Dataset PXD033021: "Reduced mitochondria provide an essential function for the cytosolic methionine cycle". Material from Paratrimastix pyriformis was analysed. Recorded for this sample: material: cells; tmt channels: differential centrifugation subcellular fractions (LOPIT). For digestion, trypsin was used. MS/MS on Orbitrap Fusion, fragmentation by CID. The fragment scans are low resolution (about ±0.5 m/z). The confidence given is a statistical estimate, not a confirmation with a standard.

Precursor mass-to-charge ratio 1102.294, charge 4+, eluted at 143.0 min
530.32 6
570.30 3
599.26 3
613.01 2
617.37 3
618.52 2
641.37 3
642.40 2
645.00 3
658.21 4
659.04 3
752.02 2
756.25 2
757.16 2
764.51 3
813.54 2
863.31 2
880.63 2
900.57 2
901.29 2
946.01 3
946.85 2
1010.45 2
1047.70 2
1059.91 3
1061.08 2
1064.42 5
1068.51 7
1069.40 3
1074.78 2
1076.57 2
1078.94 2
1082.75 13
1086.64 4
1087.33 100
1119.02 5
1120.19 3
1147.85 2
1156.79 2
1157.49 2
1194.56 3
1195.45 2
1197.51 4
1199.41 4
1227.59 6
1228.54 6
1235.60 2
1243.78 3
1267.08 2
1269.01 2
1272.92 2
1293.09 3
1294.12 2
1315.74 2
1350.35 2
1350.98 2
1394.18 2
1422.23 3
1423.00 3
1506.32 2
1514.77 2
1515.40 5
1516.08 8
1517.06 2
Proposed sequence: [TMT6plex]-QLVANGC[Carbamidomethyl]M[Oxidation]C[Carbamidomethyl]VGEGSNMGC[Carbamidomethyl]TPEAIEVLQHAGLLFSPGK[TMT6plex]
ID confidence: 60%
Next best: [TMT6plex]-QLVANGC[Carbamidomethyl]MC[Carbamidomethyl]VGEGSNM[Oxidation]GC[Carbamidomethyl]TPEAIEVLQHAGLLFSPGK[TMT6plex] (confidence 30%)
Too few site-determining ions to place the modification firmly.
Measured neutral mass: 4405.147 Da
Peak annotations, taking the likeliest candidate: 530.32 y3; 570.30 b3; 599.26 y4-H2O; 617.37 y4; 641.37 b4; 642.40 b4 13C; 764.51 y5; 1047.70 y8; 1514.77 y27++